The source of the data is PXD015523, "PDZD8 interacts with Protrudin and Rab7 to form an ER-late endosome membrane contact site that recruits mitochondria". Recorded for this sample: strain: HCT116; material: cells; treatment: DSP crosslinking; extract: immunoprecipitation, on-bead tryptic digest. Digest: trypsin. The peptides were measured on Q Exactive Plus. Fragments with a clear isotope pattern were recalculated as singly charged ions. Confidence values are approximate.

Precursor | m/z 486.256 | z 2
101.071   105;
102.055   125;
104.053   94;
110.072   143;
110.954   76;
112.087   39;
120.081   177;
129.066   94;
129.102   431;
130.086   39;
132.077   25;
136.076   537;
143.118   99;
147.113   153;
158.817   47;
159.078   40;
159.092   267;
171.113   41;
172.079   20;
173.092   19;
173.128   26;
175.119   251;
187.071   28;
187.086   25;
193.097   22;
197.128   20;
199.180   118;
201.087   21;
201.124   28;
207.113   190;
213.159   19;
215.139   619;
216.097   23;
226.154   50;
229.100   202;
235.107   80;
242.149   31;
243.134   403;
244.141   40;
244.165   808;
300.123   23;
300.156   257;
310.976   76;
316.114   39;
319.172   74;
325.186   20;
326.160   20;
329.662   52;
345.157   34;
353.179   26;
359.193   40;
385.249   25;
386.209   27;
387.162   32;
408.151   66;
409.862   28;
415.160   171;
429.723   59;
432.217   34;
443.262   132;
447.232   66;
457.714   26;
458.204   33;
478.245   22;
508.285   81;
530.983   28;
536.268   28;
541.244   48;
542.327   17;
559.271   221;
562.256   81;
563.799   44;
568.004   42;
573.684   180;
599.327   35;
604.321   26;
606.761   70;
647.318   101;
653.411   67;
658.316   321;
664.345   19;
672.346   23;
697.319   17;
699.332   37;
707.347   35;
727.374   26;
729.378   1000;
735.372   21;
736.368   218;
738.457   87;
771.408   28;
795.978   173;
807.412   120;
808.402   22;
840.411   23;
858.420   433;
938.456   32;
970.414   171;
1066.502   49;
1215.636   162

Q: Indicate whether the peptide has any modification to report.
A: No reportable modification.

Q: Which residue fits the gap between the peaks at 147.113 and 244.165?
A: Gap: 97.052 | Match: proline (P) | Residue mass: 97.053

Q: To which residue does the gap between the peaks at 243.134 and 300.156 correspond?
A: Delta = 57.022; match: glycine (G) (residue mass 57.021).

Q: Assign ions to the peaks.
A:
102.06  immonium E
129.10  y1-H2O
130.09  y1-NH3
147.11  y1
215.14  a2
226.15  y2-H2O
242.15  int GIA
243.13  b2
244.17  y2
300.16  b3
316.11  int AED
359.19  y3
559.27  y5
729.38  y7
840.41  y8-H2O
858.42  y8

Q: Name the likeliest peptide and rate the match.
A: IEGIAEDPK
Probability correct: 99%

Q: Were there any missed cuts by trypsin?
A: No missed sites.

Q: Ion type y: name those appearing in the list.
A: y1, y2, y3, y5, y7 and y8.

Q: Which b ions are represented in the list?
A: b2 and b3.

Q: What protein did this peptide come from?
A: Consortin (CNST, Q6PJW8), residues 414 to 422.